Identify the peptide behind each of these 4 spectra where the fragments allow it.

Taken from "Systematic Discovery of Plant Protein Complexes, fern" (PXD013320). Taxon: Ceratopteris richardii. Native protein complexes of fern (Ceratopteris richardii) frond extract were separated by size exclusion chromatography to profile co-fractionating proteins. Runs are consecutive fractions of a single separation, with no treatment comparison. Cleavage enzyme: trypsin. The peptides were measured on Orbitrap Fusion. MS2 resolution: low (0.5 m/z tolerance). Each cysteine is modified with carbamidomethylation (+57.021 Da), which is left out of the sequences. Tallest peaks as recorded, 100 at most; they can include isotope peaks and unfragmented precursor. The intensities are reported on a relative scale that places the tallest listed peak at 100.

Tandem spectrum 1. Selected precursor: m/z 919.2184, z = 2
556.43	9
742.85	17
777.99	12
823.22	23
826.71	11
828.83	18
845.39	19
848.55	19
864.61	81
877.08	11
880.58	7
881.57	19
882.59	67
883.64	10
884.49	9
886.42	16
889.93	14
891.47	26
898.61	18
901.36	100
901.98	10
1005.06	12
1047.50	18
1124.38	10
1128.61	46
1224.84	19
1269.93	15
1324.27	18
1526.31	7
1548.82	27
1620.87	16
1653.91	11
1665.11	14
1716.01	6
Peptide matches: not identified
Observed mass: 1836.422 Da

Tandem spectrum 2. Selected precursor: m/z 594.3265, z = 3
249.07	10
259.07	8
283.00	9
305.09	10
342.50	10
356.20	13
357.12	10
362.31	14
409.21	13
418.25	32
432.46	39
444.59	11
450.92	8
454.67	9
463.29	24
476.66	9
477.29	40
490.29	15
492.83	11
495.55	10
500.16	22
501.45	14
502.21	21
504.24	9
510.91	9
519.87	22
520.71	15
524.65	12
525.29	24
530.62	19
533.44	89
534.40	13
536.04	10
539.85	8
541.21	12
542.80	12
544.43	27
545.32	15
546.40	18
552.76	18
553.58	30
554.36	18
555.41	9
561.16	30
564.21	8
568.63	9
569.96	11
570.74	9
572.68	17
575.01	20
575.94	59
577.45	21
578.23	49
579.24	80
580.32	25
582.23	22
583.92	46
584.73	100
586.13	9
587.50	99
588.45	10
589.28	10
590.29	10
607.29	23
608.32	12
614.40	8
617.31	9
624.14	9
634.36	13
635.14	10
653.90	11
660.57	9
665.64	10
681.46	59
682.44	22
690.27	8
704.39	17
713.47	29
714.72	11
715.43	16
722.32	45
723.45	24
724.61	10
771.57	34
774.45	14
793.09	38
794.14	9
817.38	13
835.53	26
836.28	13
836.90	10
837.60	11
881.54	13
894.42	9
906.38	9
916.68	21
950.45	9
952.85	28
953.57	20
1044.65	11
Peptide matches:
1. ASKSFSLAQSVLSGRSR, probability 30%
2. something else, probability 70%
Observed mass: 1779.958 Da
Labelled peaks: b(4)-H2O at 356.20; y(3) at 418.25; y(9)^2 or b(10)-H2O^2 at 495.55; b(10)^2 or b(5)-NH3 at 504.24; b(11)^2 at 553.58; y(11)^2 at 587.50; b(13)^2 at 653.90; y(13)^2 or b(7)-NH3 at 704.39; y(7) at 774.45

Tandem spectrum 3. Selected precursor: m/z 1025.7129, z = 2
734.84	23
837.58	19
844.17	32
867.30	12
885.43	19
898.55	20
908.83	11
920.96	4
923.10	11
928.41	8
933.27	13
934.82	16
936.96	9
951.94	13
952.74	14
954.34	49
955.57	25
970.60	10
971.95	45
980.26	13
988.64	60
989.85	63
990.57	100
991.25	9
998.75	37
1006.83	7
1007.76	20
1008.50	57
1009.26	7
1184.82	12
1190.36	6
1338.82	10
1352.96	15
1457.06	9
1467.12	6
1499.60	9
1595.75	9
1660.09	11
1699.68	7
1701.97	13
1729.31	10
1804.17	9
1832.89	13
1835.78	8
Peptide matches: none found
Observed mass: 2049.411 Da

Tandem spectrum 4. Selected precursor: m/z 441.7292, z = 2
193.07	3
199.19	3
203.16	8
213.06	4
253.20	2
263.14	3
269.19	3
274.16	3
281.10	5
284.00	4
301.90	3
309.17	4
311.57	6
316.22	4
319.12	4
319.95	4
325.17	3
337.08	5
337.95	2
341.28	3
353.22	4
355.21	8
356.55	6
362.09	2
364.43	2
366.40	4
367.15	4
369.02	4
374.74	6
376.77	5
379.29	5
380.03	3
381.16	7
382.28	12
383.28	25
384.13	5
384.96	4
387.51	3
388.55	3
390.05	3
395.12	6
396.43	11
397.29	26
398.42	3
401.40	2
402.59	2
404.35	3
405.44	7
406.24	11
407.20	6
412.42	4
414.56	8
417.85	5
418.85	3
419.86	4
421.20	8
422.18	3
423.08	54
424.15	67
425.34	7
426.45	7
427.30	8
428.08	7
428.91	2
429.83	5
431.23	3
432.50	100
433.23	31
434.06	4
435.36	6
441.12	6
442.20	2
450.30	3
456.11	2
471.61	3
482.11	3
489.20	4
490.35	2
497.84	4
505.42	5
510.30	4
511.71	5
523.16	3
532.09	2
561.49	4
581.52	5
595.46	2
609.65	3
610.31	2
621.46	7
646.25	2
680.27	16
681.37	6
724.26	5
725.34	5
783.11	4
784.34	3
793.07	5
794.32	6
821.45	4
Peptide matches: no confident match
Observed mass: 881.444 Da